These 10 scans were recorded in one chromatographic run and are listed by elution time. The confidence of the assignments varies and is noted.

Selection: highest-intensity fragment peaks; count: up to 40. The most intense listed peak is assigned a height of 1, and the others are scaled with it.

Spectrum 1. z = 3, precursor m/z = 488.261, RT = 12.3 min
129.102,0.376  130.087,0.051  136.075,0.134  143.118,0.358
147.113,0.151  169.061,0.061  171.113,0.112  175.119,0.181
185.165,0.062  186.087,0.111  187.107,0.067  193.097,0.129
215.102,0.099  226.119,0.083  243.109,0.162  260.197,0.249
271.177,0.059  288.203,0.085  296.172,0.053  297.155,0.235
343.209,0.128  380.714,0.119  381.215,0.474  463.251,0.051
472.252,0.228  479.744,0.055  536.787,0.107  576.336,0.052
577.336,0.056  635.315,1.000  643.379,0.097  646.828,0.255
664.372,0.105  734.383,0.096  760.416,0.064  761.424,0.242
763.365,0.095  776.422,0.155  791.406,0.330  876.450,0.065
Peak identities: 147.113 y1, 643.379 y6, 536.787 y10 2+, 646.828 y12 2+, 171.113 b2, 129.102 y1-H2O, 130.087 y1-NH3, 143.118 a2, 136.075 imm Y
Shortlist:
* AVGYGEDKPIATNK (leaning)

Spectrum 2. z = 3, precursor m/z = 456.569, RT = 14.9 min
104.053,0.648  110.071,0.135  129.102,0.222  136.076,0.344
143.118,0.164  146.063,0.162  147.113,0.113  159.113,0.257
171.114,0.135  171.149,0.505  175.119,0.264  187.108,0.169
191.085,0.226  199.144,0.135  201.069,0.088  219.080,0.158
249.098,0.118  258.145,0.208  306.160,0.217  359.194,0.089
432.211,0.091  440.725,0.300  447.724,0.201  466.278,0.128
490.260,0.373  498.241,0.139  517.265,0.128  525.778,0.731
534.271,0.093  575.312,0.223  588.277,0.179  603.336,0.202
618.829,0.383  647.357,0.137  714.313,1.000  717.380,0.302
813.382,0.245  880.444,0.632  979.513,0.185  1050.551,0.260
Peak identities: 175.119 y1, 466.278 y3, 603.336 y4, 717.380 y5, 359.194 y5 2+, 880.444 y6, 440.725 y6 2+, 979.513 y7, 490.260 y7 2+, 1050.551 y8, 525.778 y8 2+, 575.312 y9 2+, 618.829 y10 2+, 219.080 b2, 432.211 y6-NH3 2+, 517.265 y8-NH3 2+, 201.069 b2-H2O, 191.085 a2, 143.118 int. VA-CO, 159.113 int. SV-CO, 171.114 int. VA, 187.108 int. SV, 258.145 int. SVA, 104.053 imm M, 110.071 imm H, 136.076 imm Y
Shortlist:
* MSVAVYNHYKR (confident)

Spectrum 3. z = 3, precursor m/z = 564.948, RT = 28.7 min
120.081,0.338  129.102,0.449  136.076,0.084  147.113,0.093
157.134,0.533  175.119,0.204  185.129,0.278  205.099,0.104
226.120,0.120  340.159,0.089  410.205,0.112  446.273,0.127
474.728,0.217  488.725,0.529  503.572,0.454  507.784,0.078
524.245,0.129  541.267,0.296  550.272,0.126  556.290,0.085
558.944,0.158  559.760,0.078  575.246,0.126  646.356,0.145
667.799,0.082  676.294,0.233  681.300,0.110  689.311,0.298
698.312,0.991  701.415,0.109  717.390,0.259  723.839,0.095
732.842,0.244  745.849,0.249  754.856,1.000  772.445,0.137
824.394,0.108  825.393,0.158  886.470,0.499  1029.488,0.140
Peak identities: 175.119 y1, 446.273 y4, 646.356 y6, 717.390 y7, 698.312 y14 2+, 754.856 y15 2+, 503.572 y15 3+, 541.267 y16 3+, 185.129 b2, 575.246 y11-NH3 2+, 689.311 y14-H2O 2+, 745.849 y15-H2O 2+, 157.134 a2, 558.944 precursor-H2O 3+
Shortlist:
* ALIGATNPAEAAEGTIR with a calcium ion in place of two protons (+37.947 Da) (unlocalised) (tentative)

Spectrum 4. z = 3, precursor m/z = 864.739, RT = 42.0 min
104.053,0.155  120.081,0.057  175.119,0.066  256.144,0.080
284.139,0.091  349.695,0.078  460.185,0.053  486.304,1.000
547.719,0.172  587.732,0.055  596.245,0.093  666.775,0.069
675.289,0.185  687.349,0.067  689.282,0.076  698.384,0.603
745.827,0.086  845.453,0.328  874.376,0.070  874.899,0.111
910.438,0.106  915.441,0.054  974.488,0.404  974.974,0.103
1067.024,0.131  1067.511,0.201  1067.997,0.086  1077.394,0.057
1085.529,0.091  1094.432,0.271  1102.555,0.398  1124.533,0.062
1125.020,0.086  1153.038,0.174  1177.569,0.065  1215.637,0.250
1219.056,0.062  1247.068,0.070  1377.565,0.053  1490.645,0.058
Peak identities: -
Shortlist: unknown

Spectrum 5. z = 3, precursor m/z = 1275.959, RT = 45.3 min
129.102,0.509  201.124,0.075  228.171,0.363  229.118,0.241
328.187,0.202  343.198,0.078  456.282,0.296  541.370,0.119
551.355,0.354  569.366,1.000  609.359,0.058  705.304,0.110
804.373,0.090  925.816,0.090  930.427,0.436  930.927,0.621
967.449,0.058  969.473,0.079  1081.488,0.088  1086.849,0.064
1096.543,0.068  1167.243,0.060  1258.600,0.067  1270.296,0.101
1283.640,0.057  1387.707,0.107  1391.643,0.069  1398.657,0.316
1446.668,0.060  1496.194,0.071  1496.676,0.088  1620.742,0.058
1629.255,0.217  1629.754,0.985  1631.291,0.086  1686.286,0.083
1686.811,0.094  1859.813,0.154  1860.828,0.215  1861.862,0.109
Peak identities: 705.304 y6, 804.373 y7, 1081.488 y9, 930.427 y15 2+, 1629.255 y28 2+, 229.118 b2, 328.187 b3, 456.282 b4, 569.366 b5, 129.102 y1-H2O, 1620.742 y28-NH3 2+, 551.355 b5-H2O, 201.124 a2, 541.370 a5, 228.171 int. VK, 609.359 int. PGIVLE, 930.927 y15 2+ isotope
Shortlist:
* EVVKIPGIVLENMDTNVDPKQDFYNYVN[Ammonia-loss]GSWMK (doubtful)

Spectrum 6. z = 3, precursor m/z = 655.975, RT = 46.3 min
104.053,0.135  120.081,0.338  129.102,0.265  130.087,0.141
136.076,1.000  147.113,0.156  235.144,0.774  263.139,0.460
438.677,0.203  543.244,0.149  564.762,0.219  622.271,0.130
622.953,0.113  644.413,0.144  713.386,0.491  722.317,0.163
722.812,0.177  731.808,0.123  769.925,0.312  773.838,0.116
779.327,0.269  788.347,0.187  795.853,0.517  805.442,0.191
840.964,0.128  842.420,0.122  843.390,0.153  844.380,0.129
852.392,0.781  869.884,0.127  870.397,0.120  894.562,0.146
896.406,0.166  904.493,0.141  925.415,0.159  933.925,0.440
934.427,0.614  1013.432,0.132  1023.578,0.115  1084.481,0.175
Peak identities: 147.113 y1, 904.493 y8, 622.271 y10 2+, 722.317 y12 2+, 795.853 y13 2+, 852.392 y14 2+, 933.925 y15 2+, 622.953 y15 3+, 263.139 b2, 129.102 y1-H2O, 130.087 y1-NH3, 843.390 y14-H2O 2+, 925.415 y15-NH3 2+, 235.144 a2, 120.081 imm F, 136.076 imm Y, 722.812 y12 2+ isotope, 934.427 y15 2+ isotope
Shortlist:
* VYLFAEDWPNAVTQFK plus a calcium ion in place of two protons (+37.947 Da), site not determined (tentative)

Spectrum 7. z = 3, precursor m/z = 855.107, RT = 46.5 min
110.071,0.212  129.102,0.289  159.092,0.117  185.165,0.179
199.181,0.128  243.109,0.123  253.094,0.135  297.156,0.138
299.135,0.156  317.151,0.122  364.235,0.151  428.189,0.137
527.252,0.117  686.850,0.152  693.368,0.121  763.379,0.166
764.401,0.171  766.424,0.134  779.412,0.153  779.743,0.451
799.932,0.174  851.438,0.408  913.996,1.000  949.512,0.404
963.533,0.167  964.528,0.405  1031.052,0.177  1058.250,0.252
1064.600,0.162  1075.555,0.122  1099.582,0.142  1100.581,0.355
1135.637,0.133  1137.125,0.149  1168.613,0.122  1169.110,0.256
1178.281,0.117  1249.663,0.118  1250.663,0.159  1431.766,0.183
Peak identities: 763.379 y6, 1075.555 y9, 1431.766 y13, 913.996 y18 2+, 949.512 y19 2+, 1031.052 y20 2+, 317.151 b4, 129.102 y1-H2O, 299.135 b4-H2O, 297.156 int. APGA, 159.092 imm W
Shortlist:
* GTSAWYAPGAAVSGLVQAIAC[+71.0371]DQKK (fairly confident)

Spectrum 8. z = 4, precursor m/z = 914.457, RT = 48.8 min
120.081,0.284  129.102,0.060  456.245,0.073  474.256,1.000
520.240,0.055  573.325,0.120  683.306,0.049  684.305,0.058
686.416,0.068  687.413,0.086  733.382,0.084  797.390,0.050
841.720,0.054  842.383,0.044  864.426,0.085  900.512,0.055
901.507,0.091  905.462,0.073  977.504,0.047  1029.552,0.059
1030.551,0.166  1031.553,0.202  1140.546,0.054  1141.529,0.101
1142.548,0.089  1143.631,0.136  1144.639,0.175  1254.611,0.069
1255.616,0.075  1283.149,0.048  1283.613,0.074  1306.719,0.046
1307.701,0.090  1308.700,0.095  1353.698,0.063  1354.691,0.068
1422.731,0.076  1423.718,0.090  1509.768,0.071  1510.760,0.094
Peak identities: 733.382 y8, 864.426 y9, 977.504 y10, 1141.529 b22 2+, 129.102 y1-H2O, 456.245 b8-NH3 2+
Shortlist:
* LVKDELTELMGGDAEGINLSGTPSVILMSGLQGSGK, carrying a calcium ion in place of two protons (+37.947 Da) at an undetermined site (tentative)

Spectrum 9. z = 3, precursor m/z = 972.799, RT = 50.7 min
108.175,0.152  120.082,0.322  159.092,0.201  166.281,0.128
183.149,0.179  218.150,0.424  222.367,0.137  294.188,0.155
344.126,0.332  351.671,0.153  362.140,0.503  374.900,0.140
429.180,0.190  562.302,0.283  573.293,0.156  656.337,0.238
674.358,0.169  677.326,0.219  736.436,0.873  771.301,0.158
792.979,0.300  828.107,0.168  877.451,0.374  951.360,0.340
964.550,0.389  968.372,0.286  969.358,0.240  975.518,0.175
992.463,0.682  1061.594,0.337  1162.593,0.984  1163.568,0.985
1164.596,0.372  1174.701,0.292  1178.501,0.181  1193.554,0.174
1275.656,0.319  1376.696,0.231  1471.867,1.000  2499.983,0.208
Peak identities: 218.150 y2, 562.302 y5, 677.326 y6, 877.451 y8, 992.463 y9, 1162.593 y11, 1275.656 y12, 1376.696 y13, 968.372 b8, 1178.501 b10, 951.360 b8-NH3, 120.082 imm F, 159.092 imm W
Shortlist:
* WNTDNSSYPITNFTIGIDSIDNMVAK (fairly confident)

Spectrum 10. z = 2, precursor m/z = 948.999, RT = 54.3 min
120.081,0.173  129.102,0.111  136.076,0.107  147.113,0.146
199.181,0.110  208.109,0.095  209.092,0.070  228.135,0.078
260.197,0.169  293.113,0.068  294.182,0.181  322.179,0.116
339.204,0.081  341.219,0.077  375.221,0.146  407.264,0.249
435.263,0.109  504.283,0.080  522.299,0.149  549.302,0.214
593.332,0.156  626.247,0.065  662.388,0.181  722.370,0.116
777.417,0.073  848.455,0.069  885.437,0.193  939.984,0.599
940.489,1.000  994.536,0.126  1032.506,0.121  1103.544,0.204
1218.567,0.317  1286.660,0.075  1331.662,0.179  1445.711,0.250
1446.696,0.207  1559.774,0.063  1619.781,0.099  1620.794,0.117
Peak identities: 147.113 y1, 260.197 y2, 375.221 y3, 522.299 y4, 593.332 y5, 722.370 y6, 885.437 y7, 1032.506 y8, 1103.544 y9, 1218.567 y10, 1331.662 y11, 1445.711 y12, 339.204 b3, 129.102 y1-H2O, 504.283 y4-H2O, 208.109 b2-H2O, 209.092 b2-NH3, 322.179 b3-NH3, 435.263 b4-NH3, 549.302 b5-NH3, 662.388 b6-NH3, 777.417 b7-NH3, 848.455 b8-NH3, 994.536 b9-H2O, 1286.660 b11-H2O, 1619.781 b14-H2O, 939.984 precursor-H2O 2+, 940.489 precursor-NH3 2+, 228.135 int. LN, 293.113 int. YE, 341.219 int. LLN, 120.081 imm F, 136.076 imm Y, 1620.794 b14-H2O isotope
Shortlist:
* QPLLNIDAFYEAFDIK (fairly confident)

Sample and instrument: Species in the dataset: Cellulophaga lytica and Pseudosulfitobacter pseudonitzschiae. Experimental condition: material: cells from agar colonies; medium: RMAR agar (1.2% agar). The enzyme used for digestion was trypsin. Tandem mass spectra were obtained on Orbitrap Exploris 480 by means of HCD fragmentation.